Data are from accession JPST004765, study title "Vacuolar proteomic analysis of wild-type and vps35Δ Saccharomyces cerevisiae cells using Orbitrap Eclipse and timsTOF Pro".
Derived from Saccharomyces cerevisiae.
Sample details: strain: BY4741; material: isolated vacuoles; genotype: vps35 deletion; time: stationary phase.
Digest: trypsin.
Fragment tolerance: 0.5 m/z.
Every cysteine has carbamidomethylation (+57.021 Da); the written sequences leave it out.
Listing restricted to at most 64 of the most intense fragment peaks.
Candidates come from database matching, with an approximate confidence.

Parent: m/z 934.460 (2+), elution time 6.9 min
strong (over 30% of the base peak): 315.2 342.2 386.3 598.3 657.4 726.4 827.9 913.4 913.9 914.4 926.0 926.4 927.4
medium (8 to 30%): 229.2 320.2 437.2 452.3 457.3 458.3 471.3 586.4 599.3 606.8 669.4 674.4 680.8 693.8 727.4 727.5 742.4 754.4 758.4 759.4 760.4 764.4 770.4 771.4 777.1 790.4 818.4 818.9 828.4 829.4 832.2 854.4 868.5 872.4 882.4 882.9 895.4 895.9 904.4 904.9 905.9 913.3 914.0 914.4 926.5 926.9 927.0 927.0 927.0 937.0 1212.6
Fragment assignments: y3 = 315.2 | b3 = 342.2 | y4 = 386.3 | b4-H2O = 452.3 | y5 = 457.3 | y6 = 586.4 | b5 = 598.3 | b5 13C = 599.3 | y7 = 657.4 | b6 = 726.4 | b6 13C = 727.4 | y8 = 758.4 | y8 13C = 759.4 | y15²⁺ = 827.9 | b7 = 854.4 | y9-H2O or y16-H2O²⁺ = 868.5 | precursor-NH3²⁺ = 926.4
Suggested sequence: NVQQQQQQQTAEAAPAK [0.99]
Chemical formula: C76H126N26O29 | Theoretical neutral mass: 1866.9184 Da | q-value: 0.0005 | From protein: 1-phosphatidylinositol 3-phosphate 5-kinase FAB1 (FAB1, P34756) | Species: Saccharomyces cerevisiae | Measured neutral mass: 1866.905 Da